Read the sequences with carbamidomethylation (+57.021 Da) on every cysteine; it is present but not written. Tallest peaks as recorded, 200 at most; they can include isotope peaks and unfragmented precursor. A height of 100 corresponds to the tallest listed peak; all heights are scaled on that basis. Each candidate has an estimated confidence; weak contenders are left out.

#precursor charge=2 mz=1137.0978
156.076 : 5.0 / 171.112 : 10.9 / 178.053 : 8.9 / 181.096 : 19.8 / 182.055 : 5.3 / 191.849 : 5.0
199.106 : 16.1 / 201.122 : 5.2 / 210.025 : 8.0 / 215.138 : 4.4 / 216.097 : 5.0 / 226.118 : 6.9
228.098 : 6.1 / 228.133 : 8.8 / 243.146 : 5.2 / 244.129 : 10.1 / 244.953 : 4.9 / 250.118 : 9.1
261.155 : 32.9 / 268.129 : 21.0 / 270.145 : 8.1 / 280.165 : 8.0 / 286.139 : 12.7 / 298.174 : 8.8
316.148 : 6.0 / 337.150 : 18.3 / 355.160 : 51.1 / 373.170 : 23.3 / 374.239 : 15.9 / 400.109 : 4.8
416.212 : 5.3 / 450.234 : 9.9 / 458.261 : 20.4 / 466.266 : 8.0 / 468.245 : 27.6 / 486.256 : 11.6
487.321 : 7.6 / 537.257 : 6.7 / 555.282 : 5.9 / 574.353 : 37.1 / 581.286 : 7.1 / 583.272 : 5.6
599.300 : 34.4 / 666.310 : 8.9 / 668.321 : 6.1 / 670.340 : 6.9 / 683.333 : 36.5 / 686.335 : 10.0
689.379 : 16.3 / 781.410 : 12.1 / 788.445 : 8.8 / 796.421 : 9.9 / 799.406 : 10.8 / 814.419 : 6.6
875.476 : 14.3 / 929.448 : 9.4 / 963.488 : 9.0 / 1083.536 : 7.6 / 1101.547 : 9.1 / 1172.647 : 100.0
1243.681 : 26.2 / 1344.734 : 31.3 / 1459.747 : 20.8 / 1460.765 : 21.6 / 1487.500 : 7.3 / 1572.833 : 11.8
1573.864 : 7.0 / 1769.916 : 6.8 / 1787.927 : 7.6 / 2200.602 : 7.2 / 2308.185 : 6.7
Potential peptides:
* PTSSINTIDTAPLSSVDSLINK: almost certain, 99%
Mods: none
Molecular formula: C97H165N25O37
Calculated mass: 2272.1798 Da
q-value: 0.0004
Source protein: Cingulin (Cgn, P59242)
Residues: 157-178
Observed mass: 2272.181 Da
Peaks accounted for: y11 = 1172.647, b4-H2O = 355.160, y5 = 574.353, b7-H2O = 683.333, int PLSSVD = 599.300, y2 = 261.155, y13 = 1344.734, b5-H2O = 468.245, y12 = 1243.681, b4 = 373.170, b3-H2O = 268.129, y14 = 1459.747, a5 = 458.261, b2-H2O = 181.096, y6 = 689.379, b2 = 199.106, y3 = 374.239, y8 = 875.476, b3 = 286.139, y15 = 1572.833, b5 = 486.256, a2 = 171.112, y2-NH3 = 244.129, b8-H2O = 796.421, b9 = 929.448, b11 = 1101.547, int IN = 228.133, int PLS = 298.174, y7 = 788.445, int TAP = 270.145, int PLS-H2O = 280.165, y4 = 487.321, b11-H2O = 1083.536, y17 = 1787.927, y17-H2O = 1769.916, b8 = 814.419, int DSL = 316.148, b6-NH3 = 583.272, int SINT = 416.212, int SI = 201.122, y2-H2O = 243.146, int NT = 216.097, int TI = 215.138

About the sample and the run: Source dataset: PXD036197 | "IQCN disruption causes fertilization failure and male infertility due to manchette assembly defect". Biological source: Mus musculus. Sample conditions: strain: C57BL/6J; material: testis; time: 8 weeks of age; extract: calmodulin immunoprecipitation eluate. Peptides were produced with trypsin as the protease. Instrument of acquisition: Q Exactive HF. Fragment m/z values are singly charged equivalents where a charge could be assigned, and as recorded otherwise.